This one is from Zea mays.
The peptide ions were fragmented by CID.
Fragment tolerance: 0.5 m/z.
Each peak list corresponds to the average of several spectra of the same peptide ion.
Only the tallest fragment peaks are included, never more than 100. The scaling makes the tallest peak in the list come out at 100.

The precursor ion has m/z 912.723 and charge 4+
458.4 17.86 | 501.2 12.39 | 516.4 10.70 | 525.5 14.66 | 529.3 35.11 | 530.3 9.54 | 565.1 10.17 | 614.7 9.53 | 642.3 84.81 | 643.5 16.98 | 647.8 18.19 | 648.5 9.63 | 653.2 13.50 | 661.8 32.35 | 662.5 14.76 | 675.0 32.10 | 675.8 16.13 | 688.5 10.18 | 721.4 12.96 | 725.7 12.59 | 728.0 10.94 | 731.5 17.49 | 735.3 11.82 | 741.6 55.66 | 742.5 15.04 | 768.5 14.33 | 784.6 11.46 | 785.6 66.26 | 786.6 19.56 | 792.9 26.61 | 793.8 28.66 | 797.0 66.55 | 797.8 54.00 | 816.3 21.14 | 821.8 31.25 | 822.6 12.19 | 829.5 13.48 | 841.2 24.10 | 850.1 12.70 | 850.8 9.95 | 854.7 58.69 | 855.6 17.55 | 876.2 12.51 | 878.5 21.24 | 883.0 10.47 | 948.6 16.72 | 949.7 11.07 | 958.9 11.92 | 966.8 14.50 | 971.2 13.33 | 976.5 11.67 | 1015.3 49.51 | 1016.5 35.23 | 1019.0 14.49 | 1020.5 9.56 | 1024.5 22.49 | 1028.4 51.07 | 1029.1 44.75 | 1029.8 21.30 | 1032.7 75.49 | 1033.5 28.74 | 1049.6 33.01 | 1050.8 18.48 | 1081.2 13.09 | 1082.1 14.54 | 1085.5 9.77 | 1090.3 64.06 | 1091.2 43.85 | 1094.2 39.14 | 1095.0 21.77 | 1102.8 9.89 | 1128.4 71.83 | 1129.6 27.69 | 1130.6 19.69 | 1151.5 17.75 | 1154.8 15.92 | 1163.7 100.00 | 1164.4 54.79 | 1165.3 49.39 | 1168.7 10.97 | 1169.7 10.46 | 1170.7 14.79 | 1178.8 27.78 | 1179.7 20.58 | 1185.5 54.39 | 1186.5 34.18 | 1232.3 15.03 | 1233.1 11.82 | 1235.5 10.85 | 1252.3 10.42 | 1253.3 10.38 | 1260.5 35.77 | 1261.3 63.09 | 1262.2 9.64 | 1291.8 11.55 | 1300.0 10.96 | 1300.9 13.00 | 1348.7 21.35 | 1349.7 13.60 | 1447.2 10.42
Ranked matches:
  (+229.16)-NNAIVC(+57.02)NIGHFDNEIDMLGLETYPGVK(+229.16)R [very high, 99%]
Molecular formula: C154[13C]8H257N41[15N]2O48S2
Monoisotopic mass: 3646.8642 Da
Matched intensity: 52%
Backbone bonds with an ion: 19 of 27
Stretches of unproven order: N1-A3, C6-N7, E14-I15, P24-R28
Labelled peaks: 501.2 = a3, 529.3 = b3, 530.3 = b3 M+1, 642.3 = b4, 643.5 = b4 M+1, 661.8 = b10^2, 675.0 = y10^2, 731.5 = y11^2, 735.3 = b11^2, 741.6 = b5, 742.5 = b5 M+1, 785.6 = y5, 786.6 = y5 M+1, 792.9 = b12^2, 797.0 = y12^2, 821.8 = y19^3, 850.1 = b13^2, 948.6 = y6, 949.7 = y6 M+1, 971.2 = b15^2, 1015.3 = b7, 1028.4 = b16^2, 1032.7 = y16^2, 1049.6 = y7, 1090.3 = y17^2, 1094.2 = b17^2, 1128.4 = b8, 1129.6 = b8 M+1, 1163.7 = y18^2, 1185.5 = b9, 1186.5 = b9 M+1, 1232.3 = y19^2, 1235.5 = b20^2, 1260.5 = y20^2, 1291.8 = y9, 1300.0 = b21^2, 1348.7 = y10, 1349.7 = y10 M+1